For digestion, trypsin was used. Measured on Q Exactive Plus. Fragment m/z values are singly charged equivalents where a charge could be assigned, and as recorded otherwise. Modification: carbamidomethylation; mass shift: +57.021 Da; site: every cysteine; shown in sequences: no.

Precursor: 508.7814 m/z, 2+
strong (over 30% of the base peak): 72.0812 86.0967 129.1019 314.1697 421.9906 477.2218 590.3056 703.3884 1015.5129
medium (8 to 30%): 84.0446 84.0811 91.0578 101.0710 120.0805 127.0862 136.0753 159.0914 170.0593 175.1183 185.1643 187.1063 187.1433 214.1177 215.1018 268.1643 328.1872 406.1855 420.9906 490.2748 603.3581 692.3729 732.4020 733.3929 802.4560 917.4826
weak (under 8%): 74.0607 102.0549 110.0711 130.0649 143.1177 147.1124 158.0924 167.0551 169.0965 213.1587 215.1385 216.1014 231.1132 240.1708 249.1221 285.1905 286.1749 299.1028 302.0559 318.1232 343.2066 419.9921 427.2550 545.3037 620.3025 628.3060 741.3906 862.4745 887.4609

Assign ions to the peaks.
175.1183	y1 +R
406.1855	y3 +AC
477.2218	y4 +A
590.3056	y5 +L
703.3884	y6 +L
802.4560	y7 +V
917.4826	y8 +D
215.1018	b2 +VD
314.1697	b3 +V
427.2550	b4 +L
158.0924	y1-17
318.1232	y2-17
187.1063	a2
286.1749	a3
185.1643	internal VL-28
213.1587	internal VL
328.1872	internal DVL
72.0812	imm V
86.0967	imm L/I

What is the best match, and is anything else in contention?
VDVLLAACR (high)

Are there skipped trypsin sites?
No.

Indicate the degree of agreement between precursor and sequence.
By calculation the m/z is 508.7815, which means an error of -0.2 ppm.

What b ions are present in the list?
b2, b3 and b4.